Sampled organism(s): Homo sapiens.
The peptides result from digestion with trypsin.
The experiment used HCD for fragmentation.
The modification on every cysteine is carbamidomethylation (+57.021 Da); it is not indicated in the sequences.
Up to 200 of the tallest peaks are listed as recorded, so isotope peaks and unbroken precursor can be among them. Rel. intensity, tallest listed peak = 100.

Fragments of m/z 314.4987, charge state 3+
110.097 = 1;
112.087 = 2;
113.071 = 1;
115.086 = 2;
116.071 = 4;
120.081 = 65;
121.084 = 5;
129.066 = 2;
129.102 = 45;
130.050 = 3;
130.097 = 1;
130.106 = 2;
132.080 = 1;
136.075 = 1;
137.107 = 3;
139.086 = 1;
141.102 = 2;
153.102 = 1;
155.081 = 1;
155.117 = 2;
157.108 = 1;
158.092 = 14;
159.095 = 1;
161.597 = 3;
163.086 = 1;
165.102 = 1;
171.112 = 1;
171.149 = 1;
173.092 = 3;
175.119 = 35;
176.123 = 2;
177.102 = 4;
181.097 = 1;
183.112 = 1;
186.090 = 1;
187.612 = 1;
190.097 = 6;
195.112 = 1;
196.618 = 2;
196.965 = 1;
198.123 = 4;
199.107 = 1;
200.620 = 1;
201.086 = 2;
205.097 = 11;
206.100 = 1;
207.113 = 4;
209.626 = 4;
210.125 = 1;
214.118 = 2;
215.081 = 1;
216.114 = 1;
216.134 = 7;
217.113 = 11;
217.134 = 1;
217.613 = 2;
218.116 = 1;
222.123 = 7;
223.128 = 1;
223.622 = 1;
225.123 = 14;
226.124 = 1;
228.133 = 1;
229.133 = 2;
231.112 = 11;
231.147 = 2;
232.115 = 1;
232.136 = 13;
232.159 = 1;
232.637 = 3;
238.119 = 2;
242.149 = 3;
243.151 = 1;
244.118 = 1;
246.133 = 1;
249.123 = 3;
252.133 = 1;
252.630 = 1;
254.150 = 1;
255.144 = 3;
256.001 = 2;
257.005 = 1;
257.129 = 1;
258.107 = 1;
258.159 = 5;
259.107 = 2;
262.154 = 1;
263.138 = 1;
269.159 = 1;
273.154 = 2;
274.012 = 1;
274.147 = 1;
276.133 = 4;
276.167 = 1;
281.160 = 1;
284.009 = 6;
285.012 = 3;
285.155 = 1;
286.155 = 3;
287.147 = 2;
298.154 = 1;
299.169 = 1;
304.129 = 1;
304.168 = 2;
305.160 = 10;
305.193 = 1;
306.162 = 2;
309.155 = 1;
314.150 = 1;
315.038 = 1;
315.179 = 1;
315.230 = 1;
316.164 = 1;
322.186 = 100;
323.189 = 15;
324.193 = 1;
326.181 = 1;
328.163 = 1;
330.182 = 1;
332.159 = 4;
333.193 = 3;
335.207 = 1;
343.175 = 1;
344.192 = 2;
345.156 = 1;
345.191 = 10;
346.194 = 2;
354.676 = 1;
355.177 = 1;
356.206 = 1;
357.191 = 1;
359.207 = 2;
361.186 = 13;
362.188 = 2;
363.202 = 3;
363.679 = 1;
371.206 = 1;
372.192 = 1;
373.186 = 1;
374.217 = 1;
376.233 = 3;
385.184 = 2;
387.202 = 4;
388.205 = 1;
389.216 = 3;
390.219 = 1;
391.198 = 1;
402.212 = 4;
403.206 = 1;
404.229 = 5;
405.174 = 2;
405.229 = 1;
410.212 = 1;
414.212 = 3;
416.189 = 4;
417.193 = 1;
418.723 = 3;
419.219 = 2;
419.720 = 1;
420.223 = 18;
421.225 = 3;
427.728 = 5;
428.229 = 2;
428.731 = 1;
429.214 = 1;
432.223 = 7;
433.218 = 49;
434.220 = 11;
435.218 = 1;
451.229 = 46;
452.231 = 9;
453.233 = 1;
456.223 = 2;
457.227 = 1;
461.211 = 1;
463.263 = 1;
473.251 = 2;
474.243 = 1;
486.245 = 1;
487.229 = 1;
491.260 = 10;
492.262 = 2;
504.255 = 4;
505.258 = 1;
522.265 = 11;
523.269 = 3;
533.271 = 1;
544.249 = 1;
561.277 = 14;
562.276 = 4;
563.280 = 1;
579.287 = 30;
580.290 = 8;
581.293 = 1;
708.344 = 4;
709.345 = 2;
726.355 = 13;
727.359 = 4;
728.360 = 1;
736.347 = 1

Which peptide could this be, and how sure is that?
SKFGAEFR
Confidence: almost certain

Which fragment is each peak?
322.186 [y2]; 120.081 [immonium F]; 433.218 [y3-18]; 451.229 [y3]; 175.119 [y1]; 579.287 [y5]; 420.223 [b4]; 323.189 [y2 isotope]; 561.277 [y5-18]; 158.092 [y1-17]; 726.355 [y6]; 205.097 [internal FG]; 522.265 [y4]; 434.220 [y3-18 isotope]; 217.113 [y3-18^2+]; 345.191 [b3-18]; 491.260 [b5]; 305.160 [y2-17]; 452.231 [y3 isotope]; 580.290 [y5 isotope]; 216.134 [b2]; 404.229 [internal KFGA]; 427.728 [y7^2+]; 121.084 [immonium F isotope]; 708.344 [y6-18]; 276.133 [internal FGA]; 402.212 [b4-18]; 504.255 [y4-18]; 198.123 [b2-18]; 177.102 [internal FG-28]; 727.359 [y6 isotope]; 562.276 [y5-18 isotope]; 421.225 [b4 isotope]; 161.597 [y2^2+]; 418.723 [y7-18^2+]; 333.193 [internal KFG]; 363.202 [b3]; 523.269 [y4 isotope]; 173.092 [internal AE-28]; 428.229 [y7^2+ isotope]; 419.219 [y7-17^2+]; 346.194 [b3-18 isotope]; 201.086 [internal AE]; 473.251 [b5-18]; 112.087 [immonium R-17]; 709.345 [y6-18 isotope]; 129.066 [internal GA]; 217.613 [y3-18^2+ isotope]; 492.262 [b5 isotope]; 405.174 [internal FGAE]; 306.162 [y2-17 isotope]; 176.123 [y1 isotope]; 505.258 [y4-18 isotope]; 463.263 [a5]; 581.293 [y5 2nd isotope]; 453.233 [y3 2nd isotope]; 324.193 [y2 2nd isotope]; 206.100 [internal FG isotope]; 199.107 [b2-17]; 258.107 [internal GAE]; 157.108 [y1-18]; 217.134 [b2 isotope]; 419.720 [y7-17^2+ isotope]; 405.229 [internal KFGA isotope]; 728.360 [y6 2nd isotope]; 252.630 [y4-18^2+]; 428.731 [y7^2+ 2nd isotope]; 335.207 [a3]; 363.679 [y6^2+]; 563.280 [y5-18 2nd isotope]; 246.133 [b5^2+]; 354.676 [y6-18^2+]; 159.095 [y1-17 isotope]; 355.177 [y6-18^2+ isotope]; 218.116 [y3-18^2+ 2nd isotope]

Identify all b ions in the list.
b2, b3, b4 and b5.

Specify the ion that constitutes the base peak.
Peak at m/z 322.186, assigned y2: the last 2 residues (FR), charge 1+.

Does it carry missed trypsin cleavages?
The peptide has 1, after K2.

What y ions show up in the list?
y1, y2, y3, y4, y5, y6 and y7.